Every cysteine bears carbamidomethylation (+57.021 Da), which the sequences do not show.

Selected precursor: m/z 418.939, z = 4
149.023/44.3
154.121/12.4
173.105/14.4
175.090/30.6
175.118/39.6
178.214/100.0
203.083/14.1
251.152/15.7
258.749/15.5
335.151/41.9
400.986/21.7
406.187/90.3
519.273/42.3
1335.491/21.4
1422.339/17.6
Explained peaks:
* 406.187 = y3
* 519.273 = y4
* 335.151 = y2
* 175.118 = y1
* 175.090 = a2
* 203.083 = b2
Top candidate: MAPDHEK(+114.04)ACIACR, 90%
Modifications: a diglycine remnant of ubiquitin on K7
From protein: DnaJ homolog subfamily C member 7 (DNAJC7, Q99615)
Precursor neutral mass: 1671.727 Da
Order taken from the database: M1-A2, P3-C9

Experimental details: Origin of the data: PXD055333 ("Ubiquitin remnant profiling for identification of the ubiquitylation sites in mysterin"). Taxon: Homo sapiens. The peptides result from digestion with trypsin. The fragmentation method was HCD, and the measurements were made on Orbitrap Fusion Lumos.